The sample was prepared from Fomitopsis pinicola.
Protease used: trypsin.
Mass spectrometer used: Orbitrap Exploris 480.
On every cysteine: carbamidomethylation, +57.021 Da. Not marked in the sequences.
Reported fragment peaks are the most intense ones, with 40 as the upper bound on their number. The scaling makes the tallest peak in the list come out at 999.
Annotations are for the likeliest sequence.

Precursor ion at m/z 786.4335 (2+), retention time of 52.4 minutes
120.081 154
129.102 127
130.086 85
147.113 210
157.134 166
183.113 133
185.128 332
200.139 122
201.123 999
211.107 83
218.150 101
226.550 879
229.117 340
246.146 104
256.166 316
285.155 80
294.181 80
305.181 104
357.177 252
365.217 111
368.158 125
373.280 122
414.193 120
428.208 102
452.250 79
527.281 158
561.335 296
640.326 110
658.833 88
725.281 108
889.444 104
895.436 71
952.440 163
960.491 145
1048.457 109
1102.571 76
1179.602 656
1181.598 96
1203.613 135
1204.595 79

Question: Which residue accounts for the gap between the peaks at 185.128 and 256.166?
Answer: Gap: 71.038 | Match: alanine (A) | Residue mass: 71.037

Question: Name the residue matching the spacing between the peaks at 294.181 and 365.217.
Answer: Between the peaks lies a gap of 71.036, matching alanine (A), for which the residue mass is 71.037.

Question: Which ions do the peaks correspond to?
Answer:
147.113  y1
294.181  y2
365.217  y3
561.335  y5
1102.571  y10
1203.613  y11
185.128  b2
256.166  b3
129.102  y1-18
130.086  y1-17
157.134  a2
120.081  imm F

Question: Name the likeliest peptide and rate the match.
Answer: {"ALAITNNNAQPVAFK": "firm, 99%"}